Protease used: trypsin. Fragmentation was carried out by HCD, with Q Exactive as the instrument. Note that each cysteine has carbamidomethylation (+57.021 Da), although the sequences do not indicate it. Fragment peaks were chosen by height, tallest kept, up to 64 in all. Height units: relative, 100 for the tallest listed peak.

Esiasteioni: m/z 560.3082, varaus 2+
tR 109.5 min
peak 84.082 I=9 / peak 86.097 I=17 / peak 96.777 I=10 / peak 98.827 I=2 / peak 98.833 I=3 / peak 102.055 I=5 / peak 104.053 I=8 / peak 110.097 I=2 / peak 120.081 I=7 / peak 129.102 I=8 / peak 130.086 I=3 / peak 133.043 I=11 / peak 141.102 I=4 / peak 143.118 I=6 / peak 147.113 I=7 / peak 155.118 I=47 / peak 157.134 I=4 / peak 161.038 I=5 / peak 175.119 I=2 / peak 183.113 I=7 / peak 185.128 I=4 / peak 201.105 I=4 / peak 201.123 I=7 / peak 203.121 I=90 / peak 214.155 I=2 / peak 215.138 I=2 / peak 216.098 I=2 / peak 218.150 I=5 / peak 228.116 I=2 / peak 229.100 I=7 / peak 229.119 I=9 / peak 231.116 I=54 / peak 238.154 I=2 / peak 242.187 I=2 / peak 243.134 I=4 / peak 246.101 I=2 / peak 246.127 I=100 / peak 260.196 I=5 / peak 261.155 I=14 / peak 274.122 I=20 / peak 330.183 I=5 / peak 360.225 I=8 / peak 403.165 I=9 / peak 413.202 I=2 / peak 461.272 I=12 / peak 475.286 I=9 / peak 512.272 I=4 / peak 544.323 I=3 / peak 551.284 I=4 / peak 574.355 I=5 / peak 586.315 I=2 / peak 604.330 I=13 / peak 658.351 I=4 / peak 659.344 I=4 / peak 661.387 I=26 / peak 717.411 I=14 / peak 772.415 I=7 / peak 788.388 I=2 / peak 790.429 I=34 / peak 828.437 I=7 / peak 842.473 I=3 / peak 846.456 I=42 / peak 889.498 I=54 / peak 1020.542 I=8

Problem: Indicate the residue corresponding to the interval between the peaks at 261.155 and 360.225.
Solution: The interval measures 99.070 and matches valine (V), residue mass 99.068.

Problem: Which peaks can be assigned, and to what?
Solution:
mz,ion
147.113,y_1 +K
261.155,y_3 +GG
360.225,y_4 +V
461.272,y_5 +T
574.355,y_6 +I
661.387,y_7 +S
790.429,y_8 +E
889.498,y_9 +V
1020.542,y_10 +M
231.116,b_2 +VM
330.183,b_3 +V
659.344,b_6 +ESI
129.102,y_1-H2O
130.086,y_1-NH3
772.415,y_8-H2O
203.121,a_2
183.113,int. SI-H2O
201.123,int. SI
215.138,int. IT
229.119,int. VE
84.082,imm(K-NH3)
86.097,imm(L/I)
102.055,imm(E)
104.053,imm(M)

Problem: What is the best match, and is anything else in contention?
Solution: VMVESITVGGK
Confidence in the match: very strong
Probable co-eluting peptide: CIELESQLK/2 at m/z 560.29, with y_2 260.196, b_2 274.122, b_3 403.165, y_4 475.286, y_5 604.330, y_6 717.411, y_7 846.456